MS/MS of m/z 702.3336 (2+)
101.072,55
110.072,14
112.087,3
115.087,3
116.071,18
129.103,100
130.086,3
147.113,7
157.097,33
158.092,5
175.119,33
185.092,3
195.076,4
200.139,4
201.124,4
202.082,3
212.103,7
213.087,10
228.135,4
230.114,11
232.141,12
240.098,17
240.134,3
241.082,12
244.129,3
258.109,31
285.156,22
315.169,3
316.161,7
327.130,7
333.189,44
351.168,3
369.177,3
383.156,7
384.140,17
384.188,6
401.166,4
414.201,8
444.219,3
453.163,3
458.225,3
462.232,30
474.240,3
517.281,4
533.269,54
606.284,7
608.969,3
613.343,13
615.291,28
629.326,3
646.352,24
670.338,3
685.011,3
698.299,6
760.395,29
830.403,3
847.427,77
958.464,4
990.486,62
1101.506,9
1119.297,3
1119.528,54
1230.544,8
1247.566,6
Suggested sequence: GVQEE(+14.02)SNLAETGR - 0.90
Formula: C56H94N18O24
Share of listed intensity explained: 80%
Bonds covered: 11 of 12
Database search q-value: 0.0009
Source protein: ATP synthase subunit alpha, mitochondrial (atp-1, P37211)
Neutral mass: 1402.653 Da
Fragment matches: imm Q = 101.072; imm R-NH3 = 112.087; a2 = 129.103; b2 = 157.097; y1-NH3 = 158.092; y1 = 175.119; int. VQ-CO = 200.139; int. SN = 202.082; int. VQ = 228.135; int. QE-CO = 230.114; y2 = 232.141; int. QE-H2O = 240.098; int. QE = 258.109; b3 = 285.156; y6-NH3 2+ = 315.169; y3-NH3 = 316.161; y3 = 333.189; int. QEE(+14.02)-H2O = 383.156; int. QEE(+14.02) = 401.166; b4 = 414.201; y4-H2O = 444.219; int. E(+14.02)SNL = 458.225; y4 = 462.232; y5 = 533.269; y11-H2O 2+ = 615.291; y6-NH3 = 629.326; y6 = 646.352; y7 = 760.395; y8-NH3 = 830.403; y8 = 847.427; y9 = 990.486; y10 = 1119.528

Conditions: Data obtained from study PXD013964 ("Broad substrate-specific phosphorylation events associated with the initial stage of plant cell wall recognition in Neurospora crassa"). The specimen is from Neurospora crassa. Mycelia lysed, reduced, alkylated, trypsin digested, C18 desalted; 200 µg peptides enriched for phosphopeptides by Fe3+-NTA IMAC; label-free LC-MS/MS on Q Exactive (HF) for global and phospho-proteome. Sample conditions: strain: FGSC 2489; genotype: wild type; medium: Vogel's salts, pre-grown on 2% sucrose; treatment: D-galacturonic acid + L-rhamnose; dose: 1 mM each; time: 2 minute. Enzyme: trypsin.